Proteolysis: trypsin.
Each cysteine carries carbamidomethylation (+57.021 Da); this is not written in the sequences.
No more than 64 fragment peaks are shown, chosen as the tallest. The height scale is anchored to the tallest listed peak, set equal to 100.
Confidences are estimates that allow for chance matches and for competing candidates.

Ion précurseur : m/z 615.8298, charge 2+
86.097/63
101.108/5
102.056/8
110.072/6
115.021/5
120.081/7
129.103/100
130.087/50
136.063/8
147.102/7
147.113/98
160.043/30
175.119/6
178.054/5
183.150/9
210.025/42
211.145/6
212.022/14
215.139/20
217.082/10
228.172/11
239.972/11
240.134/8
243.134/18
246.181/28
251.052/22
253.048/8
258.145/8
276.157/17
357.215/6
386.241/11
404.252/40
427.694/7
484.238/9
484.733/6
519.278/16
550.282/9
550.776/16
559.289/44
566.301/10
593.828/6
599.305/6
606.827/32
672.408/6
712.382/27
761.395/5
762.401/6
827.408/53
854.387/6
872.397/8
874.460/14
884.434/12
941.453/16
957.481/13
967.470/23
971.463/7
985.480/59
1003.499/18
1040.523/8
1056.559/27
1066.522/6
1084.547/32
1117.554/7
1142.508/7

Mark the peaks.
147.11 y1 +K, 246.18 y2 +V, 404.25 y4 +GT, 519.28 y5 +D, 559.29 y10(2+), 211.15 b2 +IP, 712.38 b6, 827.41 b7 +D, 884.43 b8 +G, 985.48 b9 +T, 1084.55 b10 +V, 129.10 y1-H2O, 130.09 y1-NH3, 228.17 y2-H2O, 386.24 y4-H2O, 1003.50 y9-NH3, 550.28 y10-H2O(2+), 550.78 y10-NH3(2+), 967.47 b9-H2O, 484.24 b9-H2O(2+), 484.73 b9-NH3(2+), 183.15 a2, 957.48 a9, 1056.56 a10, 606.83 precursor-H2O(2+), 240.13 internal-GTV-H2O, 258.15 internal-GTV, 86.10 imm(L/I), 101.11 imm(K)

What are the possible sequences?
* IPVRMDDGTVK	0.99

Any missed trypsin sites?
Uncut after R4; total 1.

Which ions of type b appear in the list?
b2, b6, b7, b8, b9 and b10.

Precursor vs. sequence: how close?
Referenced to the computed m/z of 615.8292, the error is +1.0 ppm.